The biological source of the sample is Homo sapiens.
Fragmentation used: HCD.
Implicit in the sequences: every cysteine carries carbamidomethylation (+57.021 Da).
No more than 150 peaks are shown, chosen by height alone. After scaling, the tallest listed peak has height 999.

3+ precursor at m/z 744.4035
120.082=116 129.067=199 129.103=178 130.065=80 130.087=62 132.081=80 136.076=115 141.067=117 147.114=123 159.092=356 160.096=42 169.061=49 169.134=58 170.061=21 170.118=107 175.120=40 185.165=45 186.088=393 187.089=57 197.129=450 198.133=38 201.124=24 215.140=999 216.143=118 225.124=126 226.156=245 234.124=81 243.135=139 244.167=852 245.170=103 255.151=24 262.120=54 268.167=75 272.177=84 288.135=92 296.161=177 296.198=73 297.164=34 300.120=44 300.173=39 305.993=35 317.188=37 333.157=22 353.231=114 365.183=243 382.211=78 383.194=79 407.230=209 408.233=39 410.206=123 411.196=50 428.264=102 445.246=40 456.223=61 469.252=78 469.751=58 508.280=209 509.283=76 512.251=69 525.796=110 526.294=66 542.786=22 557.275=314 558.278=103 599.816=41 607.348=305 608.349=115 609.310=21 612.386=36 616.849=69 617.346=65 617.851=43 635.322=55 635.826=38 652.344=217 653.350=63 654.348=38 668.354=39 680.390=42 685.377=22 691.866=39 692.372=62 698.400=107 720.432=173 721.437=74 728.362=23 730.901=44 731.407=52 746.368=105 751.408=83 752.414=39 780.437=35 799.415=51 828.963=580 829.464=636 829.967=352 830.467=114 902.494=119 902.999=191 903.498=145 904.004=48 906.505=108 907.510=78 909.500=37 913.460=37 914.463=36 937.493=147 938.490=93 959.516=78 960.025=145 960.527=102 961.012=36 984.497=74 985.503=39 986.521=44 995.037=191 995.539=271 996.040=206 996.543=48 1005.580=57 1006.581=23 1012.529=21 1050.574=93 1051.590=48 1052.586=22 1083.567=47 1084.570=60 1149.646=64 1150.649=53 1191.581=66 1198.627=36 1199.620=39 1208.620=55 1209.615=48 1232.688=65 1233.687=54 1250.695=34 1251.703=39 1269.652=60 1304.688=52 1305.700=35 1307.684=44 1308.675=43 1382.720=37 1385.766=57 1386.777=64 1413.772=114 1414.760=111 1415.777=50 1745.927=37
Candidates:
1. EIANFPVRPSDVWIVTYPK (0.99)
Modifications: none
Chemical formula: C106H159N25O28
Monoisotopic mass: 2230.1786 Da
Error: +4.5 ppm
Cleavages seen: 15 of 18
Organism: Homo sapiens
Order not fixed by the main ion series: E1-I2, P9-D11
Peak identities:
* 147.114 = y1
* 244.167 = y2
* 407.230 = y3
* 508.280 = y4
* 607.348 = y5
* 720.432 = y6
* 906.505 = y7
* 1005.580 = y8
* 1304.688 = y11
* 730.901 = y12(2+)
* 780.437 = y13(2+)
* 828.963 = y14(2+)
* 902.494 = y15(2+)
* 959.516 = y16(2+)
* 995.037 = y17(2+)
* 243.135 = b2
* 129.103 = y1-18
* 130.087 = y1-17
* 226.156 = y2-18
* 445.246 = y7-17(2+)
* 986.521 = y17-17(2+)
* 225.124 = b2-18
* 296.161 = b3-18
* 410.206 = b4-18
* 557.275 = b5-18
* 909.500 = b8-18
* 1208.620 = b11-18
* 1307.684 = b12-18
* 215.140 = a2
* 169.134 = int PV-28
* 186.088 = int AN
* 197.129 = int PV
* 201.124 = int VT
* 234.124 = int NF-28
* 262.120 = int NF
* 272.177 = int WI-28
* 300.120 = int PSD
* 300.173 = int WI
* 333.157 = int ANF
* 353.231 = int PVR
* 456.223 = int RPSD
* 652.344 = int PVRPSD
* 120.082 = Imm-F
* 136.076 = Imm-Y
* 159.092 = Imm-W
* 160.096 = Imm-W isotope
* 187.089 = int AN isotope
* 198.133 = int PV isotope
* 216.143 = a2 isotope
* 245.170 = y2 isotope
* 297.164 = b3-18 isotope
* 408.233 = y3 isotope
* 509.283 = y4 isotope
* 558.278 = b5-18 isotope
* 608.349 = y5 isotope
* 653.350 = int PVRPSD isotope
* 654.348 = int PVRPSD 2nd isotope
* 721.437 = y6 isotope
* 731.407 = y12(2+) isotope
* 829.464 = y14(2+) isotope
* 829.967 = y14(2+) 2nd isotope
* 830.467 = y14(2+) 3rd isotope
* 902.999 = y15(2+) isotope
* 903.498 = y15(2+) 2nd isotope
* 904.004 = y15(2+) 3rd isotope
* 907.510 = y7 isotope
* 960.025 = y16(2+) isotope
* 960.527 = y16(2+) 2nd isotope
* 995.539 = y17(2+) isotope
* 996.040 = y17(2+) 2nd isotope
* 996.543 = y17(2+) 3rd isotope
* 1006.581 = y8 isotope
* 1209.615 = b11-18 isotope
* 1305.700 = y11 isotope